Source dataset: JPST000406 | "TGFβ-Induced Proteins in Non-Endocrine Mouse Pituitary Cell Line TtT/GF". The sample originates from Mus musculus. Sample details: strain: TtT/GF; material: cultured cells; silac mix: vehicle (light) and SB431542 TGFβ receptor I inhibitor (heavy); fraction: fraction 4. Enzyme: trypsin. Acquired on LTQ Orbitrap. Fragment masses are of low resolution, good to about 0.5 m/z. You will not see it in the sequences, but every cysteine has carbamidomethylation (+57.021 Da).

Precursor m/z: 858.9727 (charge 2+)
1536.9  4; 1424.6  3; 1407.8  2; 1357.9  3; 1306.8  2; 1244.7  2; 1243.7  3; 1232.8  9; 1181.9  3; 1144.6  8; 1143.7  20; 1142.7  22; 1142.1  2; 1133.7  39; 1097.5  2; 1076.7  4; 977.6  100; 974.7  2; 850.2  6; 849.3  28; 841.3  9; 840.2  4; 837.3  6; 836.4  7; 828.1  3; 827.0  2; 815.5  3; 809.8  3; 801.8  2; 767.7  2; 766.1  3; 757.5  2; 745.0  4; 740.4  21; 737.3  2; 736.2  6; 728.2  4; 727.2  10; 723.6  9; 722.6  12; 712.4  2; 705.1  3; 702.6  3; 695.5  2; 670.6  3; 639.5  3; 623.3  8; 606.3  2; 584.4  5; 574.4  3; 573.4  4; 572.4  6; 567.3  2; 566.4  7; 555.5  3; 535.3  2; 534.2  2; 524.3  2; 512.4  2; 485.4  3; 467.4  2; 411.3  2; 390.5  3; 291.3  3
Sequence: EVAGQVGVPLQDLMVR(+6)
How sure: secure
Modified residues: a heavy SILAC label on R16; Chemical formula: C68[13C]6H127N21O23S; Share of listed intensity explained: 48%; Backbone bonds with an ion: 9 of 15; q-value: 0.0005; Neutral mass: 1715.931 Da; Residues the ladder does not order: E1-V2, A3-Q5, P9-Q11, M14-V15
Identified fragments: 411.3 = y3, 524.3 = y4, 639.5 = y5, 977.6 = y8, 1076.7 = y9, 1133.7 = y10, 1232.8 = y11, 745.0 = y14(2+), 485.4 = b5, 584.4 = b6, 740.4 = b8, 1306.8 = b13, 1536.9 = b15, 467.4 = b5-H2O, 566.4 = b6-H2O, 623.3 = b7-H2O